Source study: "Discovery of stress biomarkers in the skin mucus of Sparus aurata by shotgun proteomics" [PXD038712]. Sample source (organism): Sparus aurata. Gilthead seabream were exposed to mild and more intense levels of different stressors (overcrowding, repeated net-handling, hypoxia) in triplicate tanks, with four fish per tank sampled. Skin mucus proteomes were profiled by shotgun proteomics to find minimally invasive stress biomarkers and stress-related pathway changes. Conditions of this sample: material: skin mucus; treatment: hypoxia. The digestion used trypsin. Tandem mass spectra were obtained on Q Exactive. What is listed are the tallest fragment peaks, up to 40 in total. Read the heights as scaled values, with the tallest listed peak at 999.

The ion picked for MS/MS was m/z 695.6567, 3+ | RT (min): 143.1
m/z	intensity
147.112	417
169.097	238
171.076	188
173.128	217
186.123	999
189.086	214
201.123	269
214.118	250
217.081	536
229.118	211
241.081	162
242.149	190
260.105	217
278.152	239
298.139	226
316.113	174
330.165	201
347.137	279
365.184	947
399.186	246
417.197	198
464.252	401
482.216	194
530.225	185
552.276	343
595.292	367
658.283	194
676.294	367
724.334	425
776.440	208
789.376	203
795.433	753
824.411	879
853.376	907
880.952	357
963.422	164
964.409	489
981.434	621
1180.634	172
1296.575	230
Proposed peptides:
- TDLSMQIDSLQEEMVSMK: 0.99
Modified residues: none | Calculated monoisotopic mass: 2083.9476 Da | Error: +0.3 ppm | Source protein: Keratin, type I cytoskeletal 13-like (LOC115576003, A0A671WE89) | Organism: Sparus aurata | Residues the ladder does not order: T1-D2, M5-Q6, D8-L10
Ion assignments: y(1) (147.11), y(2) (278.15), y(3) (365.18), y(4) (464.25), y(5) (595.29), y(6) (724.33), y(7) (853.38), y(8) (981.43), y(11) (1296.58), b(2) (217.08), b(3) (330.17), b(4) (417.20), b(6) (676.29), b(7) (789.38), y(8)-H2O (963.42), y(8)-NH3 (964.41), y(8)-H2O(2+) (482.22), b(4)-H2O (399.19), b(5)-H2O (530.23), b(6)-H2O (658.28), a(2) (189.09), LS-CO internal (173.13), LS internal (201.12), DL internal (229.12), QI internal (242.15), MQ internal (260.11), SMQ internal (347.14)